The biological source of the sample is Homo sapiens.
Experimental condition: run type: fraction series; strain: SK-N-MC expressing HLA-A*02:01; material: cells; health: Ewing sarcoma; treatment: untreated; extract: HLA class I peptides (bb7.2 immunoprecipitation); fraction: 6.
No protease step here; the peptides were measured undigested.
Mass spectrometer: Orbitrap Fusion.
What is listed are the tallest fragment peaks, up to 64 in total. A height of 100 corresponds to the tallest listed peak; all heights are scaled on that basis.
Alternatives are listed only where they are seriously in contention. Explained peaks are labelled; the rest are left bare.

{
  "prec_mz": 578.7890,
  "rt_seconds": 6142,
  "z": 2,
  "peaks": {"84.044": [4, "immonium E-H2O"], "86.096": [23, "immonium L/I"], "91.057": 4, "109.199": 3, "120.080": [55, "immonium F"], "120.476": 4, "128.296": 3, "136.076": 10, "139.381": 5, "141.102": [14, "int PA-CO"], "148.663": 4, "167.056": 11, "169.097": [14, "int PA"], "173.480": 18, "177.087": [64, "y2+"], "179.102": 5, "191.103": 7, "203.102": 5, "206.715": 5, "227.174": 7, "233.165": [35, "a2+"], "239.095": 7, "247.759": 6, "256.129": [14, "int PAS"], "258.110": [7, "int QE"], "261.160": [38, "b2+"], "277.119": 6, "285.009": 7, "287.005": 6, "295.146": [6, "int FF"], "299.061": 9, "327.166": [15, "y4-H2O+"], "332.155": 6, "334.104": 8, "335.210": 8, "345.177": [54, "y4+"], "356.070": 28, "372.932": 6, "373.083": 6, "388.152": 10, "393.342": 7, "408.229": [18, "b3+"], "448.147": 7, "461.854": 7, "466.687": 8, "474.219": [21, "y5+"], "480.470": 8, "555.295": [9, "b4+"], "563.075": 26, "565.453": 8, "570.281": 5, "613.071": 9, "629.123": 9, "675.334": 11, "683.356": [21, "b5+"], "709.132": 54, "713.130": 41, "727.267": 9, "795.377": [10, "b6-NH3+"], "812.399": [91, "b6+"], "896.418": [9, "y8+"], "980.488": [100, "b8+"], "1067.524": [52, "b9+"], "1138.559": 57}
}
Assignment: FLFFQEPASA
Conf.: 0.99
Mods: none | Formula: C57H77N11O15 | Calculated mass: 1155.5601 Da | Intensity explained: 59% | Backbone bonds with an ion: 7 of 9 | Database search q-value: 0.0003 | Protein's organism: Homo sapiens | Measured neutral mass: 1155.563 Da | Stretches of unproven order: F1-L2, P7-A8